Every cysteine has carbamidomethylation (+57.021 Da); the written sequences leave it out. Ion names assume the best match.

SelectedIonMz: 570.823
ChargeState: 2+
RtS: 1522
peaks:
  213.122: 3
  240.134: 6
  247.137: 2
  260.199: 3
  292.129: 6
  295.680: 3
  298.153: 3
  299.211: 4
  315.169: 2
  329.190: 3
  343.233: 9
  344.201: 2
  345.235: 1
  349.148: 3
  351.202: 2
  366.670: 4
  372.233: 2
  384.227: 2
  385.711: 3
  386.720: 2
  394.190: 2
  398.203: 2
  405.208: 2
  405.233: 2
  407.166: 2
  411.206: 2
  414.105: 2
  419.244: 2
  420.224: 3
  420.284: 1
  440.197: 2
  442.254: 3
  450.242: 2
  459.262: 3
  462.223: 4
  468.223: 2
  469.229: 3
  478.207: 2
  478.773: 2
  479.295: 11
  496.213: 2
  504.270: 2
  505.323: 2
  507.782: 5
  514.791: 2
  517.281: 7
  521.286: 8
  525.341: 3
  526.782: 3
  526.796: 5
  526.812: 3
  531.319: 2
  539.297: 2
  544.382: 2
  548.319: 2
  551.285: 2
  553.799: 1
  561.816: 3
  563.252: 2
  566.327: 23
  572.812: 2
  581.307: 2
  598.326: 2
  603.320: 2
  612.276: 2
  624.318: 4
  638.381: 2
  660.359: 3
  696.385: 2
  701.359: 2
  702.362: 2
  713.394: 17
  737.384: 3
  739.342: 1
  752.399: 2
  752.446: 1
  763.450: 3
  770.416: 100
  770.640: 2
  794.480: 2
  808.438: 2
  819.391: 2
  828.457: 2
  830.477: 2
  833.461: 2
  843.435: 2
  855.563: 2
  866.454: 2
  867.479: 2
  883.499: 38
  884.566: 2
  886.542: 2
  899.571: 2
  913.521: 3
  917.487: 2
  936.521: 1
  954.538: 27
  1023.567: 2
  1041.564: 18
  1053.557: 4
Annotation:
- y4, 479.295
- y5, 566.327
- y6, 713.394
- y7, 770.416
- y7++, 385.711
- y8, 883.499
- y8++, 442.254
- y9, 954.538
- y10, 1041.564
- y10++, 521.286
- y5-H2O, 548.319
- y7-H2O, 752.399
- y9-H2O, 936.521
- b3-H2O, 240.134
- b8-H2O, 701.359
- parent-H2O++, 561.816
- internal GFS, 292.129
- internal GFSG, 349.148
- internal IGFS, 405.208
- internal SGFK, 420.224
Assignment: VSAIGFSGFKK
Reliability: 99%
Alternatives: none
Molecular formula: C54H85N13O14
Share of listed intensity explained: 58%
Bond coverage: 7 of 10
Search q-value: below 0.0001
Observed mass: 1139.631 Da
Order not shown by the fragments: G8-K11

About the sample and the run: In terms of species, the sample is from Flavobacterium sp. F52. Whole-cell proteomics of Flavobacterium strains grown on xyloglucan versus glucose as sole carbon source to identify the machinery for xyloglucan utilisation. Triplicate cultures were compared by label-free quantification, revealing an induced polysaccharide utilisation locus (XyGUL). The sample: strain: DSM2064 (UW101); material: whole cells; medium: minimal A medium with xyloglucan. For digestion, trypsin was used. MS/MS acquired on Orbitrap Fusion.